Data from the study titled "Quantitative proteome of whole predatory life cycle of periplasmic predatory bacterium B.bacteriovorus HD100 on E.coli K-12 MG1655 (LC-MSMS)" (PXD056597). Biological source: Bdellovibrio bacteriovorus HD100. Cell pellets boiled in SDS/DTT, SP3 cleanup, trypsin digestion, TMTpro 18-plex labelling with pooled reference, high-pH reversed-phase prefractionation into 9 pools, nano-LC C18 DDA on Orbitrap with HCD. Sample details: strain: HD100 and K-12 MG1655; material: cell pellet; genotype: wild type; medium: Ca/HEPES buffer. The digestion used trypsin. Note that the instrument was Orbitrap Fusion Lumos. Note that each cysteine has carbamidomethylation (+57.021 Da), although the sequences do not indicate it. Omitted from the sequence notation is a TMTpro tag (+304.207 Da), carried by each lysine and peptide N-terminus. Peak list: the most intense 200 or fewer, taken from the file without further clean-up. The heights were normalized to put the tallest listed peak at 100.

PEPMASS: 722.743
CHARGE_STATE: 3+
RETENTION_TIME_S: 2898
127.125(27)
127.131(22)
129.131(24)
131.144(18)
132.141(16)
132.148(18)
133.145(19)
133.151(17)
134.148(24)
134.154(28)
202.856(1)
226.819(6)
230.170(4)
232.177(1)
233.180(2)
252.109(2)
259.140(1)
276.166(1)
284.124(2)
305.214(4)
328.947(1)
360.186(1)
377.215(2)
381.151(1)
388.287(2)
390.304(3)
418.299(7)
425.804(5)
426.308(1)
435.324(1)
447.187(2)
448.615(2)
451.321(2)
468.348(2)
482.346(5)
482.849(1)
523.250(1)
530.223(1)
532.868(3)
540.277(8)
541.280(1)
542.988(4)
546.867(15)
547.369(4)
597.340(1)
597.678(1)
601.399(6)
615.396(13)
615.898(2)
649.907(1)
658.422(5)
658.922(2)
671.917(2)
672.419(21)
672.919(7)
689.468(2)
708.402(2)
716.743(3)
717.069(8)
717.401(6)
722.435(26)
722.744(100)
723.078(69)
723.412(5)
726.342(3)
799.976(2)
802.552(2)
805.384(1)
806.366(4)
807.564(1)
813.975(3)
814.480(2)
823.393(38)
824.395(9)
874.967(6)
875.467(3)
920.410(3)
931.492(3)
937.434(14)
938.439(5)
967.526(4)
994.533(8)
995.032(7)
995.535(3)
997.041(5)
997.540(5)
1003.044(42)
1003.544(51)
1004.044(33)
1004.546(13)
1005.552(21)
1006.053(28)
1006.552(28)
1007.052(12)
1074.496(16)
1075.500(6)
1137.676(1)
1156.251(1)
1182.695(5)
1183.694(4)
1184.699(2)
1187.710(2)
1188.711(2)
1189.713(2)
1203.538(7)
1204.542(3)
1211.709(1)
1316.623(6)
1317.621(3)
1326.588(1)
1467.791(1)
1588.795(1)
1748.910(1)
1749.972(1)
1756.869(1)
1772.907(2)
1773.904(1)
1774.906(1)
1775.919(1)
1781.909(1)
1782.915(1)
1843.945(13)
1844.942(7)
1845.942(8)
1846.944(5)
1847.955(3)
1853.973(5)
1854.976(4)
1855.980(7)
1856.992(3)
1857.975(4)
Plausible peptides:
1. LKLEHNPGEYTTR (confidence 0.99)
Mods: only the fixed ones | Formula: C84[13C]14H158N22[15N]4O28 | Calculated mass: 2165.2090 Da | Explained intensity: 60% | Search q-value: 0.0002 | Source protein: Transcription termination factor Rho (rho, Q6MRL2) | Location: 309-321 | Measured neutral mass: 2165.207 Da | Residues the ladder does not order: G8-E9, T12-R13
Fragment assignments:
  127.125 tag reporter
  127.131 tag reporter
  129.131 tag reporter
  131.144 tag reporter
  132.141 tag reporter
  132.148 tag reporter
  133.145 tag reporter
  133.151 tag reporter
  134.148 tag reporter
  134.154 tag reporter
  252.109 internal-HN
  259.140 y(2)-NH3
  276.166 y(2)
  284.124 internal-PGE
  305.214 tag ion
  360.186 y(3)-NH3
  377.215 y(3)
  381.151 internal-EHN
  390.304 a(1)
  418.299 b(1)
  425.804 b(2)²⁺
  426.308 b(2)²⁺+i
  447.187 internal-PGEY
  482.346 b(3)²⁺
  482.849 b(3)²⁺+i
  523.250 y(4)-NH3
  540.277 y(4)
  541.280 y(4)+i
  546.867 b(4)²⁺
  547.369 b(4)²⁺+i
  615.396 b(5)²⁺
  615.898 b(5)²⁺+i
  672.419 b(6)²⁺
  672.919 b(6)²⁺+i
  716.743 precursor-H2O³⁺
  717.069 precursor-NH3³⁺
  717.401 precursor-NH3³⁺+i
  722.744 precursor³⁺
  723.078 precursor³⁺+i
  723.412 precursor³⁺+2i
  726.342 y(6)
  805.384 y(7)-H2O
  806.366 y(7)-NH3
  813.975 b(9)²⁺
  814.480 b(9)²⁺+i
  823.393 y(7)
  824.395 y(7)+i
  874.967 y(12)²⁺
  875.467 y(12)²⁺+i
  920.410 y(8)-NH3
  937.434 y(8)
  938.439 y(8)+i
  1074.496 y(9)
  1075.500 y(9)+i
  1203.538 y(10)
  1204.542 y(10)+i
  1316.623 y(11)
  1317.621 y(11)+i
  1748.910 y(12)